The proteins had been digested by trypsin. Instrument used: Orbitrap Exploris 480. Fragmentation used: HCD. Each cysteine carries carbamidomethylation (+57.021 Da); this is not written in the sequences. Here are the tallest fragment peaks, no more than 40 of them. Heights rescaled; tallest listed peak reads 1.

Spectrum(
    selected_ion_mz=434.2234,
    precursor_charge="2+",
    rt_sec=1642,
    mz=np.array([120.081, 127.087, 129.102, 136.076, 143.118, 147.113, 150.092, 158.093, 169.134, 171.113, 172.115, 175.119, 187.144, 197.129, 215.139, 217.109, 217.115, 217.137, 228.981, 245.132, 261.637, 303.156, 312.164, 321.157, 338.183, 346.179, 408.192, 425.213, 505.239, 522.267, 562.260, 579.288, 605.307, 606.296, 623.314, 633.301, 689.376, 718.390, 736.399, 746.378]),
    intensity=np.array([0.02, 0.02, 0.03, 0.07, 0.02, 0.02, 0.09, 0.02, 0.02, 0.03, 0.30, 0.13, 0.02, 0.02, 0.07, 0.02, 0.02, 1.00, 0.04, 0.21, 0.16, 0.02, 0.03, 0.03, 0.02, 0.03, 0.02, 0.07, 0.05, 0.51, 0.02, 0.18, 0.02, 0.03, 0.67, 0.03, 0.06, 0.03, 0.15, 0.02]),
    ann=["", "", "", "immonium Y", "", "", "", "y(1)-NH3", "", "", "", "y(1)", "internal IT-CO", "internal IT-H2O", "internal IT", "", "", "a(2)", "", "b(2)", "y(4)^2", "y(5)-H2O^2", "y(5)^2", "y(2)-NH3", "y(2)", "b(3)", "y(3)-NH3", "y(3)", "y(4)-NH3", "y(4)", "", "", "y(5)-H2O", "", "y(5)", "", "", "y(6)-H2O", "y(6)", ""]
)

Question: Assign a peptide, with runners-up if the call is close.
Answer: MITPSYR - firm, 99%